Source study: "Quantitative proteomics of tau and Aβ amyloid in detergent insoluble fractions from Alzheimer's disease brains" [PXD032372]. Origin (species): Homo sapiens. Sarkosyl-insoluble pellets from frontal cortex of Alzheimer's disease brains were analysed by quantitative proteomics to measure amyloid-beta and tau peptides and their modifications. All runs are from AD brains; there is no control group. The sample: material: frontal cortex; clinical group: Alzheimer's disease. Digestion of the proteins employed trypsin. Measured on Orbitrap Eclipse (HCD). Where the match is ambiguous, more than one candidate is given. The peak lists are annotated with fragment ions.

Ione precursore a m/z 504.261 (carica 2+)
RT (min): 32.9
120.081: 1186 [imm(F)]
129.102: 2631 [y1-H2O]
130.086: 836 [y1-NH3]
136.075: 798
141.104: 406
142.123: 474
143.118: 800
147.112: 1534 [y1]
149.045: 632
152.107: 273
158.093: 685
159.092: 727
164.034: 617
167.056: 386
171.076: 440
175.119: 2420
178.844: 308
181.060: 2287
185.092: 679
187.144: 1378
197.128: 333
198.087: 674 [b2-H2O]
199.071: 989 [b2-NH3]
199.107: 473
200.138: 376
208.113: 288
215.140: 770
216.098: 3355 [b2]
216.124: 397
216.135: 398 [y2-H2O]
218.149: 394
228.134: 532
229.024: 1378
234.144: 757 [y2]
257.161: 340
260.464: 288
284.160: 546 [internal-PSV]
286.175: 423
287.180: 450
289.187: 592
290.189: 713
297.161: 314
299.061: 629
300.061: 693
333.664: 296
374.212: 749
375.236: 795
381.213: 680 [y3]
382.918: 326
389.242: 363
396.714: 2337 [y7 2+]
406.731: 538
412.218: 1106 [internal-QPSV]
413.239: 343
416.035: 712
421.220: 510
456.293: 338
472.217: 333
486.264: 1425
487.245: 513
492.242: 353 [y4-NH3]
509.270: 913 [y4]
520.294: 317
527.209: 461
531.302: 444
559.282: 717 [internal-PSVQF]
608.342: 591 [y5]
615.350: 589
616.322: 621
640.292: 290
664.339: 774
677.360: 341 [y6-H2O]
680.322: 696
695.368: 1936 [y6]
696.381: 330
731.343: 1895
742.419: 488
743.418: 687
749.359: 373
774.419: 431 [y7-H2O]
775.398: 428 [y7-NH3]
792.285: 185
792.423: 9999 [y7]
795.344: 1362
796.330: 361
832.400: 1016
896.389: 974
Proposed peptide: SQPSVQFSK (very strong)
Modified residues: none; Elemental formula: C44H70N12O15; Monoisotopic mass: 1006.5084 Da; Backbone bonds with an ion: 7 of 8; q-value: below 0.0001; Protein: Protein FAM171B (FAM171B, Q6P995); Position in protein: 192-200; Species: Homo sapiens; Observed mass: 1006.507 Da; Residues whose order the peaks leave open: S1-Q2
Likely also present: LTDC(cam)VVM(ox)R, charge 2, m/z 505.24; its peaks: y1 175.119, b2 215.140, y3 421.220, y5 680.322, y6 795.344, y7 896.389